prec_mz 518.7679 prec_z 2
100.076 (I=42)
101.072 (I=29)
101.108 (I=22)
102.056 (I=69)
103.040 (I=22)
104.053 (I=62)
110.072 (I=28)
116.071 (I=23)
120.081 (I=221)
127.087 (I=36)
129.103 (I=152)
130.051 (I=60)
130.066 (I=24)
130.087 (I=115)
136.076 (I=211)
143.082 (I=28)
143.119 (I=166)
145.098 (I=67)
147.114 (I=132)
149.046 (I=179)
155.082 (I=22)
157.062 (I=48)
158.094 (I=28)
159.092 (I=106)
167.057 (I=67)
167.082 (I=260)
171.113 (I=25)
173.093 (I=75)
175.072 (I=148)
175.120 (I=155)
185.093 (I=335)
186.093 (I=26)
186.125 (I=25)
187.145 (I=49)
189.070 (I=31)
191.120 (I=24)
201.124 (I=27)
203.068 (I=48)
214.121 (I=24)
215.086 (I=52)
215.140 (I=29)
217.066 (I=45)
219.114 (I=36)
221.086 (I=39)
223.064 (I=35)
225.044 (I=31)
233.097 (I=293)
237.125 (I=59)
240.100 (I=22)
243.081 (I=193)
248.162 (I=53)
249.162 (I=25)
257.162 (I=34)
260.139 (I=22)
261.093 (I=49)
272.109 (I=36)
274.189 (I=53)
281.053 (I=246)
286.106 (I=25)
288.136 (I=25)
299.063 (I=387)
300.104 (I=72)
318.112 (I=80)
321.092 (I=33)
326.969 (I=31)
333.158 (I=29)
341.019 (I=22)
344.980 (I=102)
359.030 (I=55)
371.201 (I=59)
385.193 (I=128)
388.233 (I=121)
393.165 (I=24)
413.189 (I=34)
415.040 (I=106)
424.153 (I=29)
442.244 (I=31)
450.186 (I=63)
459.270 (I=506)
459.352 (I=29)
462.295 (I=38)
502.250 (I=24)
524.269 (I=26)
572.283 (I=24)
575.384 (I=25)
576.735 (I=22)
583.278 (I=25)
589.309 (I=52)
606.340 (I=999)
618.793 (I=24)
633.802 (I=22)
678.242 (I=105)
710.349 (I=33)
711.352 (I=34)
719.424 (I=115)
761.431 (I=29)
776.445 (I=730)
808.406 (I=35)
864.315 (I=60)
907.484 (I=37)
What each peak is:
y1 +R 175.120
y2 +V 274.189
y3 +N 388.233
y4 +A 459.270
y5 +F 606.340
y6 +L 719.424
y7 +G 776.445
y8 +M 907.484
b2 +EM 261.093
b3 +G 318.112
y1-NH3 158.094
y2-NH3 257.162
y4-NH3 442.244
y5-NH3 589.309
b2-H2O 243.081
b3-H2O 300.104
b4-H2O 413.189
a1 102.056
a2 233.097
int(GL-CO) 143.119
int(GL) 171.113
int(NV-CO) 186.125
int(MG) 189.070
int(FA-CO) 191.120
int(NV) 214.121
int(FA) 219.114
int(FAN) 333.158
imm(M) 104.053
imm(F) 120.081
Candidates:
1. EMGLFANVR, 99%
Mods: none
Formula: C45H73N13O13S
Monoisotopic mass: 1035.5172 Da
Protein match: Homoisocitrate dehydrogenase, mitochondrial (LYS12, P40495)
Species: Saccharomyces cerevisiae
Neutral mass: 1035.521 Da

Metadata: The sample was sourced from Saccharomyces cerevisiae. Percoll-gradient purified mitochondria from YPGlyA-grown cells, guanidine lysis, acetone precipitation, tryptic digestion; Evosep One with Orbitrap Exploris 480, DDA positive mode; searches include phosphoadenosine (HKSTY) and phosphorylation variable modifications. The sample: material: mitochondria; method: Orbitrap Exploris 480, DDA positive mode. The enzyme used for digestion was trypsin.